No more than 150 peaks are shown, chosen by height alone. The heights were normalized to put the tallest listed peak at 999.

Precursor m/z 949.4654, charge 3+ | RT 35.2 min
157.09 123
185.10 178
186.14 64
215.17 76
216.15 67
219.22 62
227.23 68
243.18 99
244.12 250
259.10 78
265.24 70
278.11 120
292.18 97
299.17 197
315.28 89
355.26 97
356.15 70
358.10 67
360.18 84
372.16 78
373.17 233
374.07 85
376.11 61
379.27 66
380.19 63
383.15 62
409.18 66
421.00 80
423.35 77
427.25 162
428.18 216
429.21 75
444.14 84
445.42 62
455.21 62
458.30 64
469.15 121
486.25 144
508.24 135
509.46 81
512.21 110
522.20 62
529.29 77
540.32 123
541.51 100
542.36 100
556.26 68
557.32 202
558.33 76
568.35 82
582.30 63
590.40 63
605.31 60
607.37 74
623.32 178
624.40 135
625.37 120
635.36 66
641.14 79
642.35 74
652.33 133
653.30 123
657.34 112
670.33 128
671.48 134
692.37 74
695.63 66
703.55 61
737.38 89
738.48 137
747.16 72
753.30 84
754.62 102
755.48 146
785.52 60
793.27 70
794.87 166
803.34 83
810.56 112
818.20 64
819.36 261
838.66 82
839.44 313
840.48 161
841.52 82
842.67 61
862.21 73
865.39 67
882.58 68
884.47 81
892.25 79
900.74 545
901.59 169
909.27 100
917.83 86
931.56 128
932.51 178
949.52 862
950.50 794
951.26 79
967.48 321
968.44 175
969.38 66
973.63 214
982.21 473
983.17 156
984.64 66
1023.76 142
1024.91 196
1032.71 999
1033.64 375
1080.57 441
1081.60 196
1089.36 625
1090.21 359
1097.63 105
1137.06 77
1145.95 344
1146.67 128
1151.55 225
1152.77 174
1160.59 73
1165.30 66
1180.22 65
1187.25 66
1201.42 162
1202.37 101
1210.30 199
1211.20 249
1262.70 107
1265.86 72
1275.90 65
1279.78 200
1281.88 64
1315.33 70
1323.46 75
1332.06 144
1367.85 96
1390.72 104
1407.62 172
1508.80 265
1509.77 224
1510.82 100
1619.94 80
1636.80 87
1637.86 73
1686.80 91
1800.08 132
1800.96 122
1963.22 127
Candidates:
1. LANEELLTYYQTQQALKTDDETMK 99%
Modified residues: none
Intensity explained: 39%
Bond coverage: 21 of 23
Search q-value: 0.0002
Measured neutral mass: 2845.374 Da
Annotated peaks: 157.09 [a2], 185.10 [b2], 278.11 [y2], 299.17 [b3], 379.27 [y3], 428.18 [b4], 429.21 [b4 isotope], 508.24 [y4], 529.29 [a5], 557.32 [b5], 558.33 [b5 isotope], 605.31 [y5-18], 623.32 [y5], 652.33 [b6-18], 670.33 [b6], 738.48 [y6], 839.44 [y7], 840.48 [y7 isotope], 884.47 [b8], 900.74 [y15^2], 931.56 [b16-18^2], 967.48 [y8], 968.44 [y8 isotope], 982.21 [y16^2], 1032.71 [y17^2], 1080.57 [y9], 1081.60 [y9 isotope], 1089.36 [y18^2], 1145.95 [y19^2], 1151.55 [y10], 1210.30 [y20^2], 1279.78 [y11], 1390.72 [y12-17], 1407.62 [y12], 1508.80 [y13], 1509.77 [y13 isotope], 1636.80 [y14], 1637.86 [y14 isotope]

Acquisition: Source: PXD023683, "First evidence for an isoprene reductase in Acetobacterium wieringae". Sample conditions: organism: enrichment culture (Acetobacterium wieringae and Comamonas sp.); material: cells; medium: H2/bicarbonate minimal medium; treatment: no isoprene; time: 10 days. Digestion was done with trypsin. Fragmentation: HCD; instrument: Orbitrap Fusion Lumos. Fragment m/z values are accurate only to about 0.5.